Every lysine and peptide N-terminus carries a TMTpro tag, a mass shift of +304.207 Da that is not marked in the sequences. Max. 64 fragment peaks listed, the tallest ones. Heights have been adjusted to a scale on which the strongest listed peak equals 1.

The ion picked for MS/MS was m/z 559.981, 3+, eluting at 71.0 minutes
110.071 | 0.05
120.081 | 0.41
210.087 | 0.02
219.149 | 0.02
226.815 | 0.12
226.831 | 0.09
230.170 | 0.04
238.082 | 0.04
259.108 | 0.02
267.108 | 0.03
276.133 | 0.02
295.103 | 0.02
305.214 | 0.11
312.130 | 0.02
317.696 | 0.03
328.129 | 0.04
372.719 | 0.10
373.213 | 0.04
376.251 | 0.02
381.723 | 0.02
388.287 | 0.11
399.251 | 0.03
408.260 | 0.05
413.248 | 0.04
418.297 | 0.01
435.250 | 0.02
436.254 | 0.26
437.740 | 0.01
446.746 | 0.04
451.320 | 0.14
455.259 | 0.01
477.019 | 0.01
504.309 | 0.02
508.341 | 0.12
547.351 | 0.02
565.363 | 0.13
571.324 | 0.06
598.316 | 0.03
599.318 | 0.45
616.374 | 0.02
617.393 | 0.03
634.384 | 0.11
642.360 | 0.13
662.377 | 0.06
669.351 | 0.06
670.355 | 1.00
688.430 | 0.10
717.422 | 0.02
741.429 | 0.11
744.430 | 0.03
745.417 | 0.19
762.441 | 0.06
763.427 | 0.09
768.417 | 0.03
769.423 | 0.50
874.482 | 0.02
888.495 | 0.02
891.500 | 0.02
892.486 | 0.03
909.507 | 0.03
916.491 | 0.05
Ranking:
1) MYAVFQS(-h2o)GGK (90%)
Chemical formula: C65[13C]14H122N14[15N]4O19S
Theoretical neutral mass: 1676.9205 Da
Measured neutral mass: 1676.921 Da
Residues whose order the peaks leave open: none
Fragment annotation: immonium F (120.08), internal FQ (276.13), tag ion (305.21), internal QS(-h2o)GG (312.13), y4++ (317.70), y5-H2O++ (372.72), y5-NH3++ (373.21), y5++ (381.72), a1 (408.26), b1 (436.25), y6-NH3++ (446.75), y1 (451.32), y6++ (455.26), y2 (508.34), y3-H2O (547.35), y3 (565.36), a2 (571.32), b2 (599.32), y4-H2O (616.37), y4 (634.38), a3 (642.36), b3 (670.36), a4 (741.43), y5-H2O (744.43), y5-NH3 (745.42), y5 (762.44), b4 (769.42), a5 (888.50), y6-H2O (891.50), y6-NH3 (892.49), y6 (909.51), b5 (916.49)

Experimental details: The peptides come from proteins digested with trypsin. MS instrument: Orbitrap Fusion Lumos.